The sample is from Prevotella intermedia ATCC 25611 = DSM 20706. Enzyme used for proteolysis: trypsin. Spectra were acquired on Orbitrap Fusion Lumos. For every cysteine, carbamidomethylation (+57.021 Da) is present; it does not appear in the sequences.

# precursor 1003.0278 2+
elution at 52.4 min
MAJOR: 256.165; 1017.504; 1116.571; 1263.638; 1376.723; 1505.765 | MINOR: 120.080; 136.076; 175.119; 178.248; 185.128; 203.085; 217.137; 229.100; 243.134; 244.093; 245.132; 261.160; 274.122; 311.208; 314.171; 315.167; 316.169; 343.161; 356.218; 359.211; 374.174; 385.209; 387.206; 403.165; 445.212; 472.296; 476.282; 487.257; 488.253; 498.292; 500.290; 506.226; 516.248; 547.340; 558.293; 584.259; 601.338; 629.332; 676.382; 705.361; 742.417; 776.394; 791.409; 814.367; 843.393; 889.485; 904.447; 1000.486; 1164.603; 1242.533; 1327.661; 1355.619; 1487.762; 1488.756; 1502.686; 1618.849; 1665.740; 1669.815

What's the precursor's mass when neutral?
The expression (m/z − 1.00728) × 2 evaluates to 2004.041 Da.

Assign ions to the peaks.
175.119 -> y1, 547.340 -> y4, 676.382 -> y5, 791.409 -> y6, 1017.504 -> y8, 1116.571 -> y9, 1263.638 -> y10, 1376.723 -> y11, 1505.765 -> y12, 1618.849 -> y13, 185.128 -> b2, 256.165 -> b3, 387.206 -> b4, 500.290 -> b5, 629.332 -> b6, 742.417 -> b7, 889.485 -> b8, 1000.486 -> y8-17, 1487.762 -> y12-18, 359.211 -> a4, 472.296 -> a5, 601.338 -> a6, 203.085 -> int(AM), 217.137 -> int(MI-28), 243.134 -> int(IE), 245.132 -> int(MI), 261.160 -> int(LF), 274.122 -> int(AAM), 316.169 -> int(AMI), 356.218 -> int(IEL), 374.174 -> int(MIE), 445.212 -> int(AMIE), 487.257 -> int(MIEL), 584.259 -> int(PEDEL), 120.080 -> Imm-F, 1488.756 -> y12-18 isotope

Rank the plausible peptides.
IAAMIELFVPEDELMKR (firm, 99%)

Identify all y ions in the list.
y1, y4, y5, y6, y8, y9, y10, y11, y12 and y13.

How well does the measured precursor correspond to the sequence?
Theory gives m/z 1003.0285; the error is then -0.7 ppm.

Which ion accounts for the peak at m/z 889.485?
m/z 889.485: b8, the first 8 residues (IAAMIELF), charge 1+.

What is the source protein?
Adenylate kinase (adk, A0A0H5B5V6), residues 109 to 125.